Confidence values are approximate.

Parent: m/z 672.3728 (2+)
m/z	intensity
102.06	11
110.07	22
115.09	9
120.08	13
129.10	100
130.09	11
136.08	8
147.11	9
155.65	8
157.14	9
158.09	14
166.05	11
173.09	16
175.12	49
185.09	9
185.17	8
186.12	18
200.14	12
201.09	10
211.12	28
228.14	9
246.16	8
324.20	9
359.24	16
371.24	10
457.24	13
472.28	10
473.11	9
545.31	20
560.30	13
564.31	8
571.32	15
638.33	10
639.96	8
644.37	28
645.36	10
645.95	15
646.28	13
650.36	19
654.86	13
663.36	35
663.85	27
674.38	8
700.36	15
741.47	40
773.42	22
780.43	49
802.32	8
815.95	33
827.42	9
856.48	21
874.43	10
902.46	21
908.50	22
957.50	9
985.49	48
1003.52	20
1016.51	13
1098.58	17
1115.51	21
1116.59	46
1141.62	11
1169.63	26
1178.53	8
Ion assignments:
E immonium 102.06
y1-NH3 158.09
y1 175.12
b2-NH3 211.12
b2 228.14
y2 246.16
b3-NH3 324.20
y3 359.24
y5 545.31
b5 571.32
y6 644.37
parent-H2O++ 663.36
parent-NH3++ 663.85
b6 700.36
y7 773.42
y8 902.46
a9 957.50
b9 985.49
y9 1003.52
b10 1098.58
y10 1116.59
a11 1141.62
b11 1169.63
Peptide matches:
1) ARLTEEVGELAR (confidence 0.99)
Mods: none
Chemical formula: C56H98N18O20
Calculated mass: 1342.7205 Da
Precursor error: +7.9 ppm
Cleavages seen: 9 of 11
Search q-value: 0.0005
Observed mass: 1342.731 Da
Cleavage: one end was not made by the enzyme
Residues whose order the peaks leave open: A1-R2, G8-E9

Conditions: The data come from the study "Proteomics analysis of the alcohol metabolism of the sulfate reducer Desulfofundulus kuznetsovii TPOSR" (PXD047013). Taxon: Desulfofundulus sp. TPOSR. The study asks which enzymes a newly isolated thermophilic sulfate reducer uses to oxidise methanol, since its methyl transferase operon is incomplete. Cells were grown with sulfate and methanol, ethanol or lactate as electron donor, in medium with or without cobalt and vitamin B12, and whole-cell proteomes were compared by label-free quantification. Sample conditions: strain: TPOSR (DSM 110707); genome: GCF_011393055.1; material: cells; treatment: methanol (20 mM) as electron donor; time: mid-exponential phase. Digestion: trypsin. For these measurements the instrument was Orbitrap Exploris 480 and fragmentation was done by HCD.